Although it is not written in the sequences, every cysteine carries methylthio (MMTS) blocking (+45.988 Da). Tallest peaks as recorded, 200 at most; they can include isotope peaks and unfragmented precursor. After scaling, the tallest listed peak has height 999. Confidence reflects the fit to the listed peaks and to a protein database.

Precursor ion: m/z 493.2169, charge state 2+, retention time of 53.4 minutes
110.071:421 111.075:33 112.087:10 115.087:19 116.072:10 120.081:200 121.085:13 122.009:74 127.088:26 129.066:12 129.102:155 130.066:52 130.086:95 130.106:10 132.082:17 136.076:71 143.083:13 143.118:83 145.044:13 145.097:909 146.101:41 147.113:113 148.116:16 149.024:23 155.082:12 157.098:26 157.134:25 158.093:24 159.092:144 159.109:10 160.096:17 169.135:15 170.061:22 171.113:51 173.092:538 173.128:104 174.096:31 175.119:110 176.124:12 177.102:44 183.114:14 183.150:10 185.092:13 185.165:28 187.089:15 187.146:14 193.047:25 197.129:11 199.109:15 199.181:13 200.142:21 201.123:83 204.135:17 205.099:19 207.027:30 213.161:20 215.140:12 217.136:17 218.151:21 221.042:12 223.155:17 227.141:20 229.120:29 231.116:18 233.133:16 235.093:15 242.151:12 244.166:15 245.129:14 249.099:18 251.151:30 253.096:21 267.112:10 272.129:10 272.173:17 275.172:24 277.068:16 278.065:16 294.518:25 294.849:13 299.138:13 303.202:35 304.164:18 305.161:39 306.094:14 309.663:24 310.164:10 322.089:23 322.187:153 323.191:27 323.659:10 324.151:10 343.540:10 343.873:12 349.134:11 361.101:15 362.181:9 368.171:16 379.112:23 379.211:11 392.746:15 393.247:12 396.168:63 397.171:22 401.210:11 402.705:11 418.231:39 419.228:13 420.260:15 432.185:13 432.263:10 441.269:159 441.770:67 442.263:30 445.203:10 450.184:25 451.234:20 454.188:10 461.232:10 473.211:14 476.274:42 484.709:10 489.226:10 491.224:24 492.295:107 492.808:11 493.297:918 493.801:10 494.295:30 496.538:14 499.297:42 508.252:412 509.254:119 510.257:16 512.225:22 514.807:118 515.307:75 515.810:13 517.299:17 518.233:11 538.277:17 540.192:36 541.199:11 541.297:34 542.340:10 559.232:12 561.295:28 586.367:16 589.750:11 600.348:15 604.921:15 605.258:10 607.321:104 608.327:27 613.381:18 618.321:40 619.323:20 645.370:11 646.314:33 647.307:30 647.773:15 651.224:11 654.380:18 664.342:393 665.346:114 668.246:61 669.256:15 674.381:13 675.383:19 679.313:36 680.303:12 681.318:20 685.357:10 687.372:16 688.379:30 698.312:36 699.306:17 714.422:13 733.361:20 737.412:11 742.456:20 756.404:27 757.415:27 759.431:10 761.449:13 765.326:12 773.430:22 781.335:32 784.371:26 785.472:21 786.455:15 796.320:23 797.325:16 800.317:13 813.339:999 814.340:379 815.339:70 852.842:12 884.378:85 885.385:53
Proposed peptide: TACGVGEFR
Confidence: very high
Error: +3.6 ppm | Matched intensity: 50% | Backbone bonds with an ion: 8 of 8 | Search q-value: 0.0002 | Observed mass: 984.419 Da
Annotated peaks: imm(R-NH3) = 112.087 | imm(F) = 120.081 | imm(F) isotope = 121.085 | int. GV-CO = 129.102 | int. GV-CO isotope = 130.106 | a2 = 145.097 | a2 isotope = 146.101 | b2-H2O = 155.082 | int. GV = 157.098 | y1-NH3 = 158.093 | b2 = 173.092 | b2 isotope = 174.096 | y1 = 175.119 | y1 isotope = 176.124 | int. AC-CO = 193.047 | int. CG = 207.027 | int. AC = 221.042 | int. ACG = 278.065 | y5^2 = 304.164 | y2-NH3 = 305.161 | int. CGV = 306.094 | b3 = 322.089 | y2 = 322.187 | y2 isotope = 323.191 | b4-H2O = 361.101 | b4 = 379.112 | y3 = 451.234 | y4-NH3 = 491.224 | y4 = 508.252 | y4 isotope = 509.254 | y4 2nd isotope = 510.257 | y5 = 607.321 | y5 isotope = 608.327 | y6 = 664.342 | y6 isotope = 665.346 | y7-NH3 = 796.320 | y7-NH3 isotope = 797.325 | y7 = 813.339 | y7 isotope = 814.340 | y7 2nd isotope = 815.339 | y8 = 884.378 | y8 isotope = 885.385

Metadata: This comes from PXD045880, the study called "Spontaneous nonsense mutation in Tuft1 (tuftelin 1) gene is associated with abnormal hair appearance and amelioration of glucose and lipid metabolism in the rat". This sample is of Rattus norvegicus origin. Liver powder solubilised in 1% SDS, reduced with TCEP, alkylated with MMTS, SP4 cleanup, Lys-C/trypsin digestion, C18 desalting; 50 cm C18 nanoLC, 120 min gradient, Orbitrap Exploris 480 DDA with FAIMS (-40/-60 V). Sample conditions: strain: BXH6 recombinant inbred; material: liver; genotype: wild type. The digesting enzyme was trypsin. Peptides were fragmented with HCD and the spectra were recorded on Orbitrap Exploris 480.